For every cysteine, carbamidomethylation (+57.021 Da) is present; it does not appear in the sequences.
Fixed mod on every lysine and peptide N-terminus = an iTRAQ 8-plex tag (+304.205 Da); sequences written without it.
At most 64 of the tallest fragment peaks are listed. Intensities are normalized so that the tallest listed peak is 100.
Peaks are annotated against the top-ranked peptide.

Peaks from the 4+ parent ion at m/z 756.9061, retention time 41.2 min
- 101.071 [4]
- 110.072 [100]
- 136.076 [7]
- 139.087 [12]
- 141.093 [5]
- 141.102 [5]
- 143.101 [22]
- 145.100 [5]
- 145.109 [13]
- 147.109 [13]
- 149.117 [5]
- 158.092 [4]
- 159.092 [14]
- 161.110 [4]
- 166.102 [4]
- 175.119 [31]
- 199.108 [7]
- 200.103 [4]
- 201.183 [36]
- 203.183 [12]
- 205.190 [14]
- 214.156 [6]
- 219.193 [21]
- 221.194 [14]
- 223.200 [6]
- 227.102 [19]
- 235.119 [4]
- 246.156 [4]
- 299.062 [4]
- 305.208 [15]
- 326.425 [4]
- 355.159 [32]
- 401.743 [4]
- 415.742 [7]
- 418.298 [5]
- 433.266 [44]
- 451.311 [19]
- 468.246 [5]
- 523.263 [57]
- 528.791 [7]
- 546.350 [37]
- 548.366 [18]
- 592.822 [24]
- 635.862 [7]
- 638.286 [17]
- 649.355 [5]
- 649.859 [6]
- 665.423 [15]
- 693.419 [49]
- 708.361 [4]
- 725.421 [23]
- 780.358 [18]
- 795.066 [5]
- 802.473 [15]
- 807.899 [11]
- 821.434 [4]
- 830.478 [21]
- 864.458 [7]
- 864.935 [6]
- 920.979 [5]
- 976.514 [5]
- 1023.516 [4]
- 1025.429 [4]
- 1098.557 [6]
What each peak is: 175.12 [y1+ +R], 246.16 [y2+ +A], 523.26 [y4+ +NY], 638.29 [y5+ +N[Deamidated]], 355.16 [y6++ +A], 780.36 [y7+ +A], 807.90 [y12++], 864.46 [y13++ +I], 920.98 [y14++ +L], 433.27 [b1+ +Q], 546.35 [b2+ +L], 693.42 [b3+ +F], 830.48 [b4+ +H], 415.74 [b4++], 528.79 [b6++ +PE], 592.82 [b7++ +Q], 649.36 [b8++ +L], 158.09 [y1-NH3+], 976.51 [y15-NH3++], 665.42 [a3+], 199.11 [internal PE-CO], 227.10 [internal PE], 235.12 [internal HP], 468.25 [internal PEQL], 101.07 [immonium Q], 110.07 [immonium H], 136.08 [immonium Y], 305.21 [intact tag], 649.86 [b8++ iso1]
Assignment: QLFHPEQLITGKEDAAN[Deamidated]NYAR
Probability correct: 0.98
Modifications: deamidation on N17; Calculated monoisotopic mass: 3023.5926 Da; Bond coverage: 14 of 20; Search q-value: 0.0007; Residues whose order the peaks leave open: P5-E6, T10-D14, N18-Y19

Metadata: Proteolysis: trypsin. Acquisition was done on Q Exactive.